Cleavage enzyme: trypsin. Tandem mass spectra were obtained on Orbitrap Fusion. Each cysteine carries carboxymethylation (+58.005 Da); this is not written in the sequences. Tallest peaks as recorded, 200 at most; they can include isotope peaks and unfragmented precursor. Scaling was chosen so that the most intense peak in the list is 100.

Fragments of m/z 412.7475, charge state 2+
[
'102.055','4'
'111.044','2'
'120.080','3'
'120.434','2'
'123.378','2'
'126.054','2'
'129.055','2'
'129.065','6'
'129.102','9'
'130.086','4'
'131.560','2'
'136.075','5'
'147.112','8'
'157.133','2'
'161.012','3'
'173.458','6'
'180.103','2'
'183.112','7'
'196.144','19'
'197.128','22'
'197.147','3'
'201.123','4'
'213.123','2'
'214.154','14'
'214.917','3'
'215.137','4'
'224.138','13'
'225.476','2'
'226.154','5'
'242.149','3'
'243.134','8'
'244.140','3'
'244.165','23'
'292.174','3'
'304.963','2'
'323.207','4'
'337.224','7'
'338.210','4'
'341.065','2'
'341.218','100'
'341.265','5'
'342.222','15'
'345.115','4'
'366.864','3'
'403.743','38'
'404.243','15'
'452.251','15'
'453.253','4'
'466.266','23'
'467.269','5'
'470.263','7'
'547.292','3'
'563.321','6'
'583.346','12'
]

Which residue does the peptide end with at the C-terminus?
Residue: lysine (K).

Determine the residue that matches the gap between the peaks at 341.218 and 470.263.
A residue mass of 129.043, that of glutamate (E), matches the observed gap of 129.045.

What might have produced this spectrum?
QIIEPPK
Reliability: high

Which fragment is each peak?
* 147.112 = y1
* 244.165 = y2
* 341.218 = y3
* 470.263 = y4
* 583.346 = y5
* 292.174 = y5^2+
* 242.149 = b2
* 129.102 = y1-H2O
* 130.086 = y1-NH3
* 226.154 = y2-H2O
* 323.207 = y3-H2O
* 452.251 = y4-H2O
* 224.138 = b2-H2O
* 337.224 = b3-H2O
* 338.210 = b3-NH3
* 466.266 = b4-H2O
* 563.321 = b5-H2O
* 214.154 = a2
* 403.743 = precursor-H2O^2+
* 215.137 = internal IE-CO
* 243.134 = internal IE
* 102.055 = imm E
* 244.140 = internal IE M+1
* 342.222 = y3 M+1
* 404.243 = precursor-H2O^2+ M+1
* 453.253 = y4-H2O M+1
* 467.269 = b4-H2O M+1

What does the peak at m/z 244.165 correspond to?
m/z 244.165 is identified as y2, representing the last 2 residues (PK), charge 1+.

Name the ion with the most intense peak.
The annotation at m/z 341.218 is y3, which stands for the last 3 residues (PPK), charge 1+.

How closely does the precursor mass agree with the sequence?
The theoretical m/z is 412.7475, which gives an error of +0.1 ppm.

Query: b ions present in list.
b2.